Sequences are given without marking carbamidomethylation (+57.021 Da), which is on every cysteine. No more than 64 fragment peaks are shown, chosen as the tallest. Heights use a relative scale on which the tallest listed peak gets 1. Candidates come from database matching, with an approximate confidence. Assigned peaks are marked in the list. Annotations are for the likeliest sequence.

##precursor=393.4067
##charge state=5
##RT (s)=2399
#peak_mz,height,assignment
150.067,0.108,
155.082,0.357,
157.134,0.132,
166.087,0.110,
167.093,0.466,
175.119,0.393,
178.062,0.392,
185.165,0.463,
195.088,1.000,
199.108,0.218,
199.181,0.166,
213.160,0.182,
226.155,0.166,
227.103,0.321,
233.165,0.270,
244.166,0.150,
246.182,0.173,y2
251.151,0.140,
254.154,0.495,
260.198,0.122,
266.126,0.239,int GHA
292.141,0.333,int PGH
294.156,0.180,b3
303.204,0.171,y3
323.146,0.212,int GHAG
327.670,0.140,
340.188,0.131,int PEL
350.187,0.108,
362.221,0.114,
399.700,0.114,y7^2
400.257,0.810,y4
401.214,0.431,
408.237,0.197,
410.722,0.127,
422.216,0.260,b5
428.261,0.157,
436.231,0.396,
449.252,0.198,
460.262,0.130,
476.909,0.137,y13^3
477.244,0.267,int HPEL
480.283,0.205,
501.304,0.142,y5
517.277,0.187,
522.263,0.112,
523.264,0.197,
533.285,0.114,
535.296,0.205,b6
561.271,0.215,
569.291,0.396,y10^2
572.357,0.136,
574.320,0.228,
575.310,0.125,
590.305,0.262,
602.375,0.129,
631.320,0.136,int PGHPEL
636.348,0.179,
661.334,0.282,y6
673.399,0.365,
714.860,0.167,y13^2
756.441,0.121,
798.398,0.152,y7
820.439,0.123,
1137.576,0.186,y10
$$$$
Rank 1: VGHAGLPGHPELHCTPGVK
How sure: almost certain
Modified residues: only the fixed ones; Calculated mass: 1961.9894 Da; Mass error: +3.9 ppm; Share of listed intensity explained: 31%; Bonds covered: 10 of 18; Residues the ladder does not order: V1-H3, A4-G5, P7-H9, P10-L12, V18-K19

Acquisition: Protease for the digest: trypsin. The instrument used was Q Exactive.